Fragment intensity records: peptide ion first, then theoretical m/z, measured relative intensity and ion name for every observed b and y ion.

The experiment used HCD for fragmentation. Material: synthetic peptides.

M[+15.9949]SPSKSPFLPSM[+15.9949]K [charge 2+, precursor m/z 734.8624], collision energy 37
147.113[132] <y1> / 235.075[366] <b2> / 294.148[270] <y2> / 332.127[123] <b3> / 366.173[22] <b7²⁺> /
381.180[225] <y3> / 418.223[10] <y7²⁺> / 419.159[46] <b4> / 439.707[12] <b8²⁺> / 478.233[1000] <y4> /
525.786[14] <y9²⁺> / 544.776[10] <b10²⁺> / 547.254[42] <b5> / 569.302[23] <y10²⁺> / 588.292[19] <b11²⁺> /
591.317[130] <y5> / 617.829[78] <y11²⁺> / 634.286[163] <b6> / 661.345[32] <y12²⁺> / 738.385[25] <y6> /
835.438[235] <y7> / 878.408[89] <b8> / 922.470[142] <y8> / 991.492[111] <b9> / 1050.565[35] <y9> /
1137.597[33] <y10> / 1175.577[10] <b11> / 1234.650[54] <y11>

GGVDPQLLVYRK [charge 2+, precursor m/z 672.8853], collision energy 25
115.050[3] <b2> / 147.113[16] <y1> / 214.119[70] <b3> / 303.214[25] <y2> / 329.146[130] <b4> /
426.198[12] <b5> / 460.290[7] <y7²⁺> / 466.277[67] <y3> / 508.816[1000] <y8²⁺> / 554.257[20] <b6> /
565.346[88] <y4> / 566.330[171] <y9²⁺> / 599.833[12] <b11²⁺> / 615.864[32] <y10²⁺> / 644.375[13] <y11²⁺> /
667.341[51] <b7> / 678.430[113] <y5> / 780.425[38] <b8> / 791.514[68] <y6> / 879.493[21] <b9> /
919.572[27] <y7> / 1016.625[243] <y8> / 1042.557[6] <b10> / 1131.652[45] <y9> / 1198.658[8] <b11> /
1230.720[2] <y10>

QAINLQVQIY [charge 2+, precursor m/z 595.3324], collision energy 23
182.081[1000] <y1> / 200.103[107] <b2> / 295.165[523] <y2> / 650.351[91] <y5> / 668.373[318] <b6> /
767.441[180] <b7> / 895.500[695] <b8> / 1008.584[264] <b9>

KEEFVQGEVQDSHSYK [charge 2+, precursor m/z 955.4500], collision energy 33
147.113[60] <y1> / 258.145[266] <b2> / 310.176[135] <y2> / 387.187[188] <b3> / 397.208[507] <y3> /
534.256[444] <b4> / 534.267[444] <y4> / 621.299[595] <y5> / 633.324[438] <b5> / 645.304[83] <b11²⁺> /
736.326[282] <y6> / 757.350[129] <b13²⁺> / 761.383[302] <b6> / 800.866[218] <b14²⁺> / 864.385[336] <y7> /
882.397[179] <b15²⁺> / 891.402[980] <y15²⁺> / 947.447[180] <b8> / 963.453[365] <y8> / 1046.515[135] <b9> /
1092.496[180] <y9> / 1149.517[1000] <y10> / 1277.576[465] <y11> / 1289.601[267] <b11> / 1376.633[429] <b12> /
1376.644[429] <y12> / 1513.692[120] <b13> / 1523.713[197] <y13> / 1600.724[77] <b14> / 1652.755[85] <y14>

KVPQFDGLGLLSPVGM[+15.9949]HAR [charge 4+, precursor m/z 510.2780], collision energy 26
175.119[35] <y1> / 228.171[117] <b2> / 246.156[29] <y2> / 261.803[35] <y7³⁺> / 328.508[20] <y9³⁺> /
343.674[32] <y6²⁺> / 366.203[34] <y10³⁺> / 383.215[30] <y3> / 385.210[18] <y11³⁺> / 386.703[30] <b7²⁺> /
392.200[964] <y7²⁺> / 422.904[21] <y12³⁺> / 435.716[1000] <y8²⁺> / 443.245[70] <b8²⁺> / 453.282[117] <b4> /
471.756[82] <b9²⁺> / 492.258[744] <y9²⁺> / 528.298[85] <b10²⁺> / 548.800[128] <y10²⁺> / 577.311[902] <y11²⁺> /
584.840[38] <b11²⁺> / 587.272[164] <y5> / 598.319[45] <b17³⁺> / 600.350[24] <b5> / 604.314[101] <y17³⁺> /
662.364[93] <y13²⁺> / 686.340[43] <y6> / 715.377[59] <b6> / 719.877[59] <y14²⁺> / 772.399[483] <b7> /
783.393[462] <y7> / 793.411[35] <y15²⁺> / 870.425[174] <y8> / 885.483[145] <b8> / 942.504[318] <b9> /
983.509[24] <y9> / 1055.588[106] <b10>

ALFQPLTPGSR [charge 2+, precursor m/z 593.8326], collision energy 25
185.128[78] <b2> / 332.197[104] <b3> / 364.208[75] <y7²⁺> / 416.225[137] <y4> / 428.238[38] <y8²⁺> /
460.255[110] <b4> / 501.772[81] <y9²⁺> / 517.273[48] <y5> / 557.308[9] <b5> / 558.314[12] <y10²⁺> /
630.357[27] <y6> / 670.392[13] <b6> / 727.410[1000] <y7> / 771.440[27] <b7> / 855.468[93] <y8> /
1002.537[63] <y9>

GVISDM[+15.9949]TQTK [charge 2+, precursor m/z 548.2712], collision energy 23
147.113[27] <y1> / 157.097[158] <b2> / 248.160[56] <y2> / 270.181[179] <b3> / 357.213[75] <b4> /
413.684[35] <y7²⁺> / 470.226[1000] <y8²⁺> / 477.267[40] <y4> / 519.760[31] <y9²⁺> / 624.302[53] <y5> /
739.329[180] <y6> / 826.361[807] <y7> / 939.445[296] <y8>

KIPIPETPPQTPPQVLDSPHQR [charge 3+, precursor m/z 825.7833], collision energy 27
175.119[44] <y1> / 426.720[25] <y7²⁺> / 452.323[35] <b4> / 537.289[30] <y4> / 588.810[45] <y10²⁺> /
624.321[93] <y5> / 637.336[1000] <y11²⁺> / 687.860[87] <y12²⁺> / 739.348[102] <y6> / 779.466[46] <b7> /
848.942[123] <y15²⁺> / 852.432[85] <y7> / 899.466[32] <y16²⁺> / 951.501[49] <y8> / 1012.513[262] <y18²⁺> /
1101.630[41] <b10> / 1117.582[128] <y20²⁺> / 1176.612[167] <y10> / 1202.678[241] <b11> / 1273.665[156] <y11>

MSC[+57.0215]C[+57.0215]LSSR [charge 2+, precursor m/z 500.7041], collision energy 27
175.119[61] <y1> / 219.080[306] <b2> / 262.151[46] <y2> / 349.183[350] <y3> / 379.110[43] <b3> /
391.668[700] <y6²⁺> / 435.184[323] <y7²⁺> / 462.267[324] <y4> / 622.298[642] <y5> / 782.328[892] <y6> /
869.360[1000] <y7>

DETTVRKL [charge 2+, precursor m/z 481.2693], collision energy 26
132.102[34] <y1> / 245.077[627] <b2> / 260.197[46] <y2> / 308.711[25] <y5²⁺> / 346.124[141] <b3> /
359.235[645] <y6²⁺> / 415.722[41] <b7²⁺> / 416.298[139] <y3> / 423.756[288] <y7²⁺> / 447.172[19] <b4> /
515.366[245] <y4> / 616.414[567] <y5> / 702.342[69] <b6> / 717.462[1000] <y6> / 830.437[58] <b7>

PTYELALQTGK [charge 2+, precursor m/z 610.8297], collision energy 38
147.113[1000] <y1> / 199.108[976] <b2> / 204.134[287] <y2> / 305.182[549] <y3> / 362.171[103] <b3> /
433.241[309] <y4> / 491.214[294] <b4> / 546.325[321] <y5> / 604.298[86] <b5> / 617.362[447] <y6> /
675.335[170] <b6> / 730.446[317] <y7> / 788.419[84] <b7> / 859.488[212] <y8> / 1022.552[267] <y9> /
1123.599[153] <y10>